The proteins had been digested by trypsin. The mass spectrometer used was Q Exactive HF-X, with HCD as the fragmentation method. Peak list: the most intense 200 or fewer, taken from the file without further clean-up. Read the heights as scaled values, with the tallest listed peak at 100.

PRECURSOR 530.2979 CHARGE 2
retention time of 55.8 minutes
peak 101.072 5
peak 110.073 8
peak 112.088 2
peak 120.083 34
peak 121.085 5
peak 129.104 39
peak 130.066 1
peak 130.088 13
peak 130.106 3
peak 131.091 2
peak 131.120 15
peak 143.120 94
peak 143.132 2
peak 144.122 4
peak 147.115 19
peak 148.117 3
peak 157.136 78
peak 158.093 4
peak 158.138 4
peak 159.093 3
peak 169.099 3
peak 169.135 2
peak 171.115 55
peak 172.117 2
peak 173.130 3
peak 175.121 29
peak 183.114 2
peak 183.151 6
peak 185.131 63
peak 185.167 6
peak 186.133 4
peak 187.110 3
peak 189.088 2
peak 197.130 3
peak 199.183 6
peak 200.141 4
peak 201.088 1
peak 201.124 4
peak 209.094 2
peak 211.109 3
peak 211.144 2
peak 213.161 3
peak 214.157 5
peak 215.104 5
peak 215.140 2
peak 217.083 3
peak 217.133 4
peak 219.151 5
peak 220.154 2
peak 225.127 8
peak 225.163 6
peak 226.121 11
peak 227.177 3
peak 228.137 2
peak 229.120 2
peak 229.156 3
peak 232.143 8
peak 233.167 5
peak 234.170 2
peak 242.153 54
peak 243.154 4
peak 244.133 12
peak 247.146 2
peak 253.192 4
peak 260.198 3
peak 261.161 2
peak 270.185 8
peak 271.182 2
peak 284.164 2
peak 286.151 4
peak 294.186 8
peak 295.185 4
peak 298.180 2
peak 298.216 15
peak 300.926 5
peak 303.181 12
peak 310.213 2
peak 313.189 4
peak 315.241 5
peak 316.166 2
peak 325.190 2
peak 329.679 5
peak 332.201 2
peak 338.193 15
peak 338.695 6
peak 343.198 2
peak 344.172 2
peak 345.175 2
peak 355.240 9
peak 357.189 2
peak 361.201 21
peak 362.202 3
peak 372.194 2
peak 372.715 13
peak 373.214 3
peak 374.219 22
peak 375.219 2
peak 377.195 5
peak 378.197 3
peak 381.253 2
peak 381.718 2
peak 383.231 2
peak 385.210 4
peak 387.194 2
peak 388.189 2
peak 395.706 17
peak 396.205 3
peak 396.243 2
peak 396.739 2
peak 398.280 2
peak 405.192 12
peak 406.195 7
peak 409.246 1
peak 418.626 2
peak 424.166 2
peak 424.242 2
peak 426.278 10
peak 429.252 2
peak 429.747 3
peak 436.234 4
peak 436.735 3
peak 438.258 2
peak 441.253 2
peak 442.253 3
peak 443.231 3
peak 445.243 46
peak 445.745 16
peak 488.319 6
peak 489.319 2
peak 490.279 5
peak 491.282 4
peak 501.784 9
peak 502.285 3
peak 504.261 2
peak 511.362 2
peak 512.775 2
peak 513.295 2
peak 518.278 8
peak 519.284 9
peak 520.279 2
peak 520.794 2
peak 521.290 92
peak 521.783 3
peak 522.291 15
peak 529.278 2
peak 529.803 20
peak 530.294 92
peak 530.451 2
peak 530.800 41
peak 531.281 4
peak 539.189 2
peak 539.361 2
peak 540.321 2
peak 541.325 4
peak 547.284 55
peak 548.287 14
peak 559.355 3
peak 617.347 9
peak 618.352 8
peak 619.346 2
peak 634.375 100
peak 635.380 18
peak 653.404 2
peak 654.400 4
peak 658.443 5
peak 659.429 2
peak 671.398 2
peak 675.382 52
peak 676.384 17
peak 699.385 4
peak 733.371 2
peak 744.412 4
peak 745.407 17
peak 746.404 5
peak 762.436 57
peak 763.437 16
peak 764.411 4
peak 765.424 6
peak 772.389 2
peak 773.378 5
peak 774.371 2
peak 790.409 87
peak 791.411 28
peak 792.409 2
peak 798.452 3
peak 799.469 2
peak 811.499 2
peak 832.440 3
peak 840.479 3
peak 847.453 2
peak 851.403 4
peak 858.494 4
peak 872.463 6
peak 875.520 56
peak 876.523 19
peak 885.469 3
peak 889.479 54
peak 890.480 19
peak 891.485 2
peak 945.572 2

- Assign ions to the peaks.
  y1 at 175.121, y2 at 361.201, y3 at 547.284, y4 at 675.382, y4 2+ at 338.193, y5 at 790.409, y5 2+ at 395.706, y6 at 889.479, y6 2+ at 445.243, y7 2+ at 501.784, b2 at 171.115, b3 at 270.185, b4 at 385.210, b6 at 699.385, b7 at 885.469, b7 2+ at 443.231, y1-NH3 at 158.093, y2-NH3 at 344.172, y4-NH3 2+ at 329.679, y5-H2O at 772.389, y5-NH3 at 773.378, y5-NH3 2+ at 387.194, y6-NH3 at 872.463, y6-H2O 2+ at 436.234, a2 at 143.120, a6 at 671.398, p-H2O 2+ at 521.290, p-NH3 2+ at 521.783, p 2+ at 530.294, internal-LV-CO at 185.167, internal-VD-CO at 187.110, internal-LV at 213.161, internal-VD at 215.104, internal-DK at 244.133, internal-VDK at 343.198, imm. R-NH3 at 112.088, imm. W at 159.093, a2 isotope at 144.122, b2 isotope at 172.117, y4 2+ isotope at 338.695, y2 isotope at 362.202, y5 2+ isotope at 396.205, y6-H2O 2+ isotope at 436.735, y6 2+ isotope at 445.745, y7 2+ isotope at 502.285, p 2+ isotope at 530.800, y3 isotope at 548.287, y4 isotope at 676.384, y5 isotope at 791.411, y5 2nd isotope at 792.409, y6 isotope at 890.480, y6 2nd isotope at 891.485

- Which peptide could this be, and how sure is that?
  1. GLVDKWWR [confident, 99%]

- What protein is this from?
  Phosphoketolase family protein (KII88_08430, A0AB35G1H8, Leuconostoc gelidum), residues 11 to 18 (not unique: other genes encoding it, 1).